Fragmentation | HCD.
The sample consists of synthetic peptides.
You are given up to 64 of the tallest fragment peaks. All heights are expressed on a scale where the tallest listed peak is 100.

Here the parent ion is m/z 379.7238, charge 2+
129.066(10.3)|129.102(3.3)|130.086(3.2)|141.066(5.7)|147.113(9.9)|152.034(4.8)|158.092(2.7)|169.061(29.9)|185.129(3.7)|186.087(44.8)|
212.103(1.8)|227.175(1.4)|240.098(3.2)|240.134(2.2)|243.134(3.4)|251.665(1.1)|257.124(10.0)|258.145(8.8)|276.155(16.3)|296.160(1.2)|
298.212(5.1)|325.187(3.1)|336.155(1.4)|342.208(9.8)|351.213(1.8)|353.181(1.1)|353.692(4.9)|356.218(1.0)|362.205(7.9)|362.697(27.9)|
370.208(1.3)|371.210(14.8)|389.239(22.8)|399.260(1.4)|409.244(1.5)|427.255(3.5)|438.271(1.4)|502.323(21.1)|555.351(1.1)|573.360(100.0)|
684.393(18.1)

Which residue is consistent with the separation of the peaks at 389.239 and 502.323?
The two peaks differ by 113.084; this matches leucine or isoleucine (L/I), residue mass 113.084.

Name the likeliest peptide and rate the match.
GQALLEK (near certain, 99%)

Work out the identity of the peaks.
- 147.113: y1
- 276.155: y2
- 389.239: y3
- 502.323: y4
- 251.665: y4++
- 573.360: y5
- 351.213: y6++
- 186.087: b2
- 257.124: b3
- 370.208: b4
- 129.102: y1-H2O
- 130.086: y1-NH3
- 258.145: y2-H2O
- 555.351: y5-H2O
- 684.393: y6-NH3
- 342.208: y6-H2O++
- 169.061: b2-NH3
- 240.098: b3-NH3
- 353.181: b4-NH3
- 158.092: a2
- 371.210: precursor-NH3++
- 185.129: AL internal
- 227.175: LL internal
- 243.134: LE internal
- 298.212: ALL internal
- 356.218: LLE internal
- 427.255: ALLE internal

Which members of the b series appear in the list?
b2, b3 and b4.

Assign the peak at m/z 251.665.
The peak at m/z 251.665 is assigned to y4++, which represents the last 4 residues (LLEK), charge 2+.